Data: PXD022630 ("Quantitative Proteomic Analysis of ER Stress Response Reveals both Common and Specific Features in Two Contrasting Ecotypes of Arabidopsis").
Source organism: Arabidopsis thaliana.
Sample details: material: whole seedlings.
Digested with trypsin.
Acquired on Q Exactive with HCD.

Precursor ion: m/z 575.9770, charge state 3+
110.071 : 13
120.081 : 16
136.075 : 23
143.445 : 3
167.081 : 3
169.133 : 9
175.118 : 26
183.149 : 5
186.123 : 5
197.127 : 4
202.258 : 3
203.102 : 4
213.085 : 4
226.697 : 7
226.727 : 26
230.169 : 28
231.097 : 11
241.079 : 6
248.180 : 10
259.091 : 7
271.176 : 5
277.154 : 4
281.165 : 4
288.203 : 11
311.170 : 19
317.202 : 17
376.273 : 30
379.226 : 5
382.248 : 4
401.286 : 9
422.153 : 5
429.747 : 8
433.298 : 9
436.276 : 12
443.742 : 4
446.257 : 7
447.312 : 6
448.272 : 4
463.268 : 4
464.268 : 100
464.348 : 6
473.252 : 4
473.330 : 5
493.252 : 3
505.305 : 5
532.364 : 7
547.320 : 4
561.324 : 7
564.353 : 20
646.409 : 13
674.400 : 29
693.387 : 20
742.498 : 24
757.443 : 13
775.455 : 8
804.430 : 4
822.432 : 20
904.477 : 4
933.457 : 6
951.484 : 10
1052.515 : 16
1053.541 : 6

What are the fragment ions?
y1 at 175.118, y2 at 288.203, y3 at 401.286, y4 at 564.353, y5 at 693.387, y6 at 822.432, y7 at 951.484, y8 at 1052.515, b1 at 317.202, b2 at 464.268, b3 at 561.324, b4 at 674.400, b5 at 775.455, b6 at 904.477, y2-NH3 at 271.176, y4-NH3 at 547.320, y6-H2O at 804.430, y7-H2O at 933.457, b2-H2O at 446.257, b5-H2O at 757.443, a2 at 436.276, a4 at 646.409, TE-CO internal at 203.102, TE-H2O internal at 213.085, TE internal at 231.097, EE-H2O internal at 241.079, EE internal at 259.091, YI internal at 277.154, EEY internal at 422.153, immonium F at 120.081, immonium Y at 136.075, intact tag at 230.169

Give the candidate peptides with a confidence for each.
(tmt)-SFPLTEEEYILR
ID confidence: almost certain